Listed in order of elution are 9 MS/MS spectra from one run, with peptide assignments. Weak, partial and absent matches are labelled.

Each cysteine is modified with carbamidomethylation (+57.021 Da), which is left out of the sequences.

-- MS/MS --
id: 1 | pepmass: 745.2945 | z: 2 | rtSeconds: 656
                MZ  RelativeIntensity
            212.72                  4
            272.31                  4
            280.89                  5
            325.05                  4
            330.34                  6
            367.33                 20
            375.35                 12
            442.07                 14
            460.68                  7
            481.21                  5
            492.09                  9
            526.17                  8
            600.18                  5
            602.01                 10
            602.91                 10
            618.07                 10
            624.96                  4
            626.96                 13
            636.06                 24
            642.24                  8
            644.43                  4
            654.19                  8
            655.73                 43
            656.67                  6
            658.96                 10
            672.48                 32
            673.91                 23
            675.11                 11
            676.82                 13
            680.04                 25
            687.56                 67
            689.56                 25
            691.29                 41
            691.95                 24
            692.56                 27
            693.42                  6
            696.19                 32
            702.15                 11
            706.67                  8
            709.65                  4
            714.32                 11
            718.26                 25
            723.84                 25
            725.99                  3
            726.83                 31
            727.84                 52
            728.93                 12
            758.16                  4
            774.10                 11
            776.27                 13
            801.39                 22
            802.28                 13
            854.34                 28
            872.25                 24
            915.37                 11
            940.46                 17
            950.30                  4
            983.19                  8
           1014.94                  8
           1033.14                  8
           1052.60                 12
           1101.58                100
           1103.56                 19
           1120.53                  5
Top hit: DSGETQASSSTS[+79.9663]PR, very likely or DSGETQASSS[+79.9663]TSPR, long shot
These differ only in where the modification sits.
Error: +1.0 ppm
Protein: Non-homologous end-joining factor 1 (Nhej1, Q3KNJ2)
Protein positions: 234-247
Interpreted peaks under the best match: y10+ (1101.58); p-H3PO4++ (696.19); y8-H2O+ (854.34); y8+ (872.25); y7+ (801.39); y7+ 13C (802.28); b8+ (776.27); y6+ (714.32); b6+ (618.07); b6-H2O+ (600.18); b12-H3PO4+ (1120.53); b10+ (950.30); y12++ (644.43); b8-H2O+ (758.16); y2+ (272.31)

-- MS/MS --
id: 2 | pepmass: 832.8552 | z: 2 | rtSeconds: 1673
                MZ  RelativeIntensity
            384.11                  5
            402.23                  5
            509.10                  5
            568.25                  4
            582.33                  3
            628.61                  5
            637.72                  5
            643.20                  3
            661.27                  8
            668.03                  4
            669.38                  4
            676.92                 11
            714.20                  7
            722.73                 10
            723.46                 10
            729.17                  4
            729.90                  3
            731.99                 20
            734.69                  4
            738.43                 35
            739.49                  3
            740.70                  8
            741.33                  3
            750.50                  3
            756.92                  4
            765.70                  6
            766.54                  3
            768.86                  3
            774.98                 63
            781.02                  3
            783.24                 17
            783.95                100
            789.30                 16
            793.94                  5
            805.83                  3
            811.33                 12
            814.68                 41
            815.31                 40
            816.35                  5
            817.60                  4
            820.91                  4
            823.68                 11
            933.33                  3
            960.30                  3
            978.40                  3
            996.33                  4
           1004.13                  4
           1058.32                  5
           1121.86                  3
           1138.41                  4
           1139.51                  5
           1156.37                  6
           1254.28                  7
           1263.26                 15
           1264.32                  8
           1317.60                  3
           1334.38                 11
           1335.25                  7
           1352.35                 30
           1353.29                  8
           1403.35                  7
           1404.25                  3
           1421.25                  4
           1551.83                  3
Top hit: SPQPVCS[+79.9663]PAGSDGTPK, very likely
Error: +2.7 ppm
Protein: Nipped-B-like protein (Nipbl, Q6KCD5)
Protein positions: 274-289
Interpreted peaks: p-H3PO4++ (783.95); b7-H3PO4+ (738.43); y13+ (1352.35); y8+ (731.99); y15++ (789.30); b12+ (1263.26); y9-H2O+ (811.33); y13++ (676.92); y13-H2O+ (1334.38); p-H2O++ (823.68); y7+ (661.27); y13+ 13C (1353.29); b12+ 13C (1264.32); y13-H3PO4+ (1254.28); y8-H2O+ (714.20); y13-H2O+ 13C (1335.25); b14-H2O+ (1403.35); y11+ (1156.37); b5+ (509.10); y11-H3PO4+ (1058.32); y4-H2O+ (384.11); y4+ (402.23); b9+ (1004.13); y10+ (996.33); b14+ (1421.25); b7-H3PO4+ 13C (739.49); b8+ (933.33); y7-H2O+ (643.20)

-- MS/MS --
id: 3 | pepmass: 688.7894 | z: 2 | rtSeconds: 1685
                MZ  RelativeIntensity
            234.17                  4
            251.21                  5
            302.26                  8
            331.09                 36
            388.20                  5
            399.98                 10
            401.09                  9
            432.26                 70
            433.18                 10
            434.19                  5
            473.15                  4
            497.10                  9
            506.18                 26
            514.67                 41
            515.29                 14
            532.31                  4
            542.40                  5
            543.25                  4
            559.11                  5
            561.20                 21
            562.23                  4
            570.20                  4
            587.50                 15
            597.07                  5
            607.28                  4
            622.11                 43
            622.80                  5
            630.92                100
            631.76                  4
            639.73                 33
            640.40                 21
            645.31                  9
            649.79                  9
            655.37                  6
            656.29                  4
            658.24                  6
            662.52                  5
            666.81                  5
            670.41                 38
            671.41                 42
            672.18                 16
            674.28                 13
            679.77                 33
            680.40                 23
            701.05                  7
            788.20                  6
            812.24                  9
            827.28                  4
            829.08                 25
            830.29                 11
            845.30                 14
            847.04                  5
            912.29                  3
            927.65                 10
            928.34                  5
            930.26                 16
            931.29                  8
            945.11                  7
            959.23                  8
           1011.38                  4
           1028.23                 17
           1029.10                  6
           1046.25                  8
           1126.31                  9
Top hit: YSS[+79.9663]NGNLETPSK, near certain
Error: -1.0 ppm
Protein: Occludin (Ocln, Q61146)
Protein positions: 367-378
Interpreted peaks: y4+ (432.26); y10-H3PO4++ (514.67); y3+ (331.09); p-H3PO4++ (639.73); p-H2O++ (679.77); y5+ (561.20); b9-H2O+ (1028.23); y8+ (845.30); y6+ (674.28); b3-H2O+ (399.98); y4+ 13C (433.18); y10+ or b10-NH3+ (1126.31); b9+ (1046.25); b8+ (945.11); b9-H2O+ 13C (1029.10); b8-NH3+ (928.34); y8-H2O+ (827.28); y11++ (607.28); y2+ (234.17); y5+ 13C (562.23)

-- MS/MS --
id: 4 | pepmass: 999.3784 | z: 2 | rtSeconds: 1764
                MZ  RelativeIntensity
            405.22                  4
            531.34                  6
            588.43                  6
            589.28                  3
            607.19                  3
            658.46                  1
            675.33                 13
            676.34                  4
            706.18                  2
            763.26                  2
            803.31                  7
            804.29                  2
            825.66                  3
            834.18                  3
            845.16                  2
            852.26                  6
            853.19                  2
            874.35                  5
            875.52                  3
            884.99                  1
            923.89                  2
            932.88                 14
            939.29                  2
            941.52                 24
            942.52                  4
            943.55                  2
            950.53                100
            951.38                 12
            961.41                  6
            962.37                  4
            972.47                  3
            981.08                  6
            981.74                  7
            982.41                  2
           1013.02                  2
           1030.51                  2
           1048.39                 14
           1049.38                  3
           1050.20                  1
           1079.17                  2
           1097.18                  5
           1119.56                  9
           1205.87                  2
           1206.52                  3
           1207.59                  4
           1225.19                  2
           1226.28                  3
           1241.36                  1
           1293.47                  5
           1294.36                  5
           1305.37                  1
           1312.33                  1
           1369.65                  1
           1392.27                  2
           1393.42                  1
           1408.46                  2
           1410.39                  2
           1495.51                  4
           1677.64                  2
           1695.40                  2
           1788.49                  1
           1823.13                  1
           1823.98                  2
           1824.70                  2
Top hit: YS[+79.9663]GDSDSSASSAQSGPMGAR, very likely or YSGDS[+79.9663]DSSASSAQSGPMGAR, long shot
These differ only in where the modification sits.
Error: -2.4 ppm
Protein: GAS2-like protein 1 (Gas2l1, Q8JZP9)
Protein positions: 351-370
Interpreted peaks under the best match: p-H3PO4++ (950.53); y11+ (1048.39); y7+ (675.33); y12+ (1119.56); y8+ (803.31); y6+ (588.43); y10+ (961.41); b9-H3PO4+ (852.26); y5+ (531.34); y9+ (874.35); y14+ (1293.47); b12-H3PO4+ (1097.18); y16+ (1495.51); b4-H3PO4+ (405.22); y10+ 13C (962.37); y7+ 13C (676.34); b6-H3PO4+ (607.19); y6+ 13C (589.28); y11+ 13C (1049.38); y9+ 13C (875.52); y13+ (1206.52); b13-H3PO4+ (1225.19); y8+ 13C (804.29); b14-H2O+ (1392.27); y11-H2O+ (1030.51); b14+ (1410.39); b10-H3PO4+ (939.29); b9-H3PO4+ 13C (853.19); b14-H3PO4+ (1312.33)

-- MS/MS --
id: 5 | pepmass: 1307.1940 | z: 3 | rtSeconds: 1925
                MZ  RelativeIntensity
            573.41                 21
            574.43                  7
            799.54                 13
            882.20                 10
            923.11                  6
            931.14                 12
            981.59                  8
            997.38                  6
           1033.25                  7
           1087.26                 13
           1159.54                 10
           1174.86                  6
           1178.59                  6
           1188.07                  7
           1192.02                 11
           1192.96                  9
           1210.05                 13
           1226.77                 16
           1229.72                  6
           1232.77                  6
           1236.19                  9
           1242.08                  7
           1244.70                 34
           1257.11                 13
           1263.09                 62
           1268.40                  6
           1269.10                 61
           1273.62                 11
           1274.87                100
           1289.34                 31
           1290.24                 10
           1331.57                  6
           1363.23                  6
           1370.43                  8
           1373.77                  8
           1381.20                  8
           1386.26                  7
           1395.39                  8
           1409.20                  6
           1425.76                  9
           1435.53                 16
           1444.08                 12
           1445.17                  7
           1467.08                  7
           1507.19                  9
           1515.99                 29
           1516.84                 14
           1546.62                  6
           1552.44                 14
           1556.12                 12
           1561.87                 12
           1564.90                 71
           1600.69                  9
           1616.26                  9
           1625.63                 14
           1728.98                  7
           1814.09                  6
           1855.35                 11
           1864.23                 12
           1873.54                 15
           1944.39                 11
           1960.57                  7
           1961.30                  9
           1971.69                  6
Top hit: ASGSGSCNAPGSPEGSSQLCS[+79.9663]PRAS[+79.9663]PDASSNPEPAETR, toss-up or ASGSGSCNAPGSPEGSS[+79.9663]QLCSPRAS[+79.9663]PDASSNPEPAETR, long shot or ASGSGSCNAPGS[+79.9663]PEGSSQLCSPRAS[+79.9663]PDASSNPEPAETR, long shot
These differ only in where the modification sits.
Interpreted peaks under the best match: p-H3PO4+++ (1274.87); y29++ (1564.90); y29-H3PO4++ or y28++ (1515.99); y5+ (573.41); b25-H3PO4++ (1226.77); b37++ (1873.54); b31-H2O++ (1552.44); b33-H3PO4++ (1625.63); y22-H3PO4++ (1210.05); y7+ (799.54); y26++ (1444.08); b37-H2O++ (1864.23); b24++ (1192.02); y12+ (1273.62); y28-H2O++ (1507.19); b12+ (1033.25); y28-H3PO4++ (1467.08); y5+ 13C (574.43)

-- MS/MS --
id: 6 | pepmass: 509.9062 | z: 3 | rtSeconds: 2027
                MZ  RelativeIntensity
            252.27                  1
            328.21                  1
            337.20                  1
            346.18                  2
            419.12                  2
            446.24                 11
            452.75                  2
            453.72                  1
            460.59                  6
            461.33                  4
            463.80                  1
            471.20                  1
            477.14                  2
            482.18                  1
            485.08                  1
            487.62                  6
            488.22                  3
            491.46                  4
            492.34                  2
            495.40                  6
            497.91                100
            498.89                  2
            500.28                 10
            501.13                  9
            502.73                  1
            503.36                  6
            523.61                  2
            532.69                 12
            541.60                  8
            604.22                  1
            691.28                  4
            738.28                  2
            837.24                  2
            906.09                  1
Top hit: ATS[+79.9663]PSTLVSTGPSSR, likely or AT[+79.9663]SPSTLVSTGPSSR, long shot or ATSPS[+79.9663]TLVSTGPSSR, long shot
These differ only in where the modification sits.
Protein: Microtubule-associated protein 4 (Map4, P27546)
Protein positions: 783-797
Interpreted peaks under the best match: b11-H2O++ (532.69); y4+ (446.24); y7+ (691.28); b8+ (837.24); b7+ (738.28)

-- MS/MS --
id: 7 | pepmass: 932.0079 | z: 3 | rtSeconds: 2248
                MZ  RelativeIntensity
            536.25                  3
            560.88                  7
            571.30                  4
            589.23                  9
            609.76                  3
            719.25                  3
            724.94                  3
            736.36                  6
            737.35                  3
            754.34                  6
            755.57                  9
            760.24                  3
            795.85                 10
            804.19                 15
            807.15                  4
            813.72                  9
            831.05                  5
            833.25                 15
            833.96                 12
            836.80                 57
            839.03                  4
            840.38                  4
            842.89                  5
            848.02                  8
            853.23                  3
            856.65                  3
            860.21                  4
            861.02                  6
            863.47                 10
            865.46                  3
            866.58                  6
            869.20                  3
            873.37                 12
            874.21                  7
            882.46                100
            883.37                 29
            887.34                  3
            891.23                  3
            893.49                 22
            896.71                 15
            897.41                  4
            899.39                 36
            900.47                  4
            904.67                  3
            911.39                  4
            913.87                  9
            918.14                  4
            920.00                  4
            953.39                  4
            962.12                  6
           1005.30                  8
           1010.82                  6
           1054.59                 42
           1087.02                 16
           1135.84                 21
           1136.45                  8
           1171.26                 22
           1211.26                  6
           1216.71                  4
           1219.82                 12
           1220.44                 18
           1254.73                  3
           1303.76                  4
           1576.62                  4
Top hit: TSS[+79.9663]PAYSDISDAADDGGS[+79.9663]DSRSEGMR, toss-up or TSS[+79.9663]PAYSDISDAADDGGSDS[+79.9663]RSEGMR, long shot or TSS[+79.9663]PAYSDISDAADDGGSDSRS[+79.9663]EGMR, long shot or TS[+79.9663]SPAYSDISDAADDGGS[+79.9663]DSRSEGMR, long shot
These differ only in where the modification sits.
Interpreted peaks under the best match: b17-H2O++ or y24-H3PO4+++ (836.80); y20++ (1054.59); p-H3PO4+++ (899.39); y23-H3PO4++ or y22++ (1171.26); y21++ (1135.84); y23++ (1220.44); y21-H3PO4++ (1087.02); y16-H3PO4++ or y7-H2O+ (804.19); y17++ (896.71); y24-H2O+++ (863.47); y15++ (795.85); y23+++ (813.72); b6-H3PO4+ (589.23); y20-H3PO4++ (1005.30); y17-H3PO4++ (848.02); y11-H3PO4++ (560.88); y19-H3PO4++ (962.12); y19++ (1010.82); y18++ (953.39); b23++ (1216.71); b15+ (1576.62); y24++ (1303.76); y11++ (609.76); y14++ (760.24); y24-H3PO4++ (1254.73); y16++ (853.23)

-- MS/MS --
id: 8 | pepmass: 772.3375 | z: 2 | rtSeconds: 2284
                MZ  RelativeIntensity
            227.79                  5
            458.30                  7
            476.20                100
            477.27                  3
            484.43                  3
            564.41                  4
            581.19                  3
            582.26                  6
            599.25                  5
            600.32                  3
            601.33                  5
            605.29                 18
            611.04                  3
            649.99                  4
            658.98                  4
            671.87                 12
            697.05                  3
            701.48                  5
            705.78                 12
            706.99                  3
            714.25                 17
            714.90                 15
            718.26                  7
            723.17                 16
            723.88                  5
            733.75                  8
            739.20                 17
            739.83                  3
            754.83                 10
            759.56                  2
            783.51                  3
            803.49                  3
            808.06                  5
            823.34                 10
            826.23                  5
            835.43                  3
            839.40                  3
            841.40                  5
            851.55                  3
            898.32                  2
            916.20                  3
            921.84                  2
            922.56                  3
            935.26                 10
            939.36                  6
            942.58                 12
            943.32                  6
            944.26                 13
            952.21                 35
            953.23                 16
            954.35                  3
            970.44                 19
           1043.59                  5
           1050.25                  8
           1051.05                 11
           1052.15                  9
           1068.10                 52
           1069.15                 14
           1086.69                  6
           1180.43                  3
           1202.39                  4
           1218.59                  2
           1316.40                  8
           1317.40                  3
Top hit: NLNSS[+79.9663]TELEPMTK, toss-up or NLNS[+79.9663]STELEPMTK, long shot or NLNSST[+79.9663]ELEPMTK, long shot
These differ only in where the modification sits.
Protein: V-set and immunoglobulin domain-containing protein 1 (Vsig1, Q9D2J4)
Protein positions: 270-282
Interpreted peaks under the best match: y4+ (476.20); b9-H3PO4+ (970.44); y5+ (605.29); p-H3PO4++ (723.17); y11+ (1316.40); b9-H2O+ (1050.25); y6+ (718.26); b8+ (939.36); b7+ (826.23); b8-H3PO4+ (841.40); b6-H3PO4+ (599.25); y10+ (1202.39); y4+ 13C (477.27); y11+ 13C (1317.40); b6+ (697.05); y11-H3PO4+ (1218.59)

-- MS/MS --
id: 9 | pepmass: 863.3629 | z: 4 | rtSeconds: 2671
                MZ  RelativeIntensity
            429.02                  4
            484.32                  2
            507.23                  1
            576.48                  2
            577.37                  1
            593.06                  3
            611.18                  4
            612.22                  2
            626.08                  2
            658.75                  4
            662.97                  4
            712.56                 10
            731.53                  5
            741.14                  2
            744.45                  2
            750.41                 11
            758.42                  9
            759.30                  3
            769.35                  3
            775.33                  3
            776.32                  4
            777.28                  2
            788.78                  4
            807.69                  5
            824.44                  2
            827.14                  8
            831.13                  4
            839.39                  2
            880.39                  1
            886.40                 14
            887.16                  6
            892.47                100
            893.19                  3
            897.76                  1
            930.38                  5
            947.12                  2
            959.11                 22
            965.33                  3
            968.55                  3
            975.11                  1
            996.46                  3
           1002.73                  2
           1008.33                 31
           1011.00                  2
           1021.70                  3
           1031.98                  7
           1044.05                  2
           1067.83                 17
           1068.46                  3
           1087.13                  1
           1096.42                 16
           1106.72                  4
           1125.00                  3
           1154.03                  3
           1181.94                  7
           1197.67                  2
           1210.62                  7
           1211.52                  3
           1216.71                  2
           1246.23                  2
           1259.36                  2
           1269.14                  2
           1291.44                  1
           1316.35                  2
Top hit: AAQSAFSIPSAGGGGGPYGSQDS[+79.9663]VHSS[+79.9663]PEDSVGAR, long shot or AAQSAFSIPSAGGGGGPYGS[+79.9663]QDSVHSS[+79.9663]PEDSVGAR, long shot or AAQSAFSIPSAGGGGGPYGSQDSVHSS[+79.9663]PEDS[+79.9663]VGAR, long shot or AAQSAFSIPSAGGGGGPYGSQDS[+79.9663]VHSSPEDS[+79.9663]VGAR, long shot
These differ only in where the modification sits.
Interpreted peaks under the best match: y27+++ (892.47); y30+++ (1008.33); y29+++ (959.11); y19++ (1067.83); y20++ (1096.42); y27-H2O+++ (886.40); y21+++ (750.41); y19+++ (712.56); b8-H2O+ (758.42); y23++ (1181.94); y24++ (1210.62); b18++ (788.78); b8+ (776.32); b5+ (429.02); y21++ (1125.00); b8+ 13C (777.28)

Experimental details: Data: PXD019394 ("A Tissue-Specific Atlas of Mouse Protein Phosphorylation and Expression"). Taxonomy: Mus musculus. Experimental condition: run type: fraction series; material: testis; extract: phosphopeptides, SCX-IMAC enrichment; fraction: 4. Digestion enzyme: trypsin. Instrument and fragmentation method: LTQ Orbitrap, CID. Expect fragment mass errors of up to 0.5 m/z.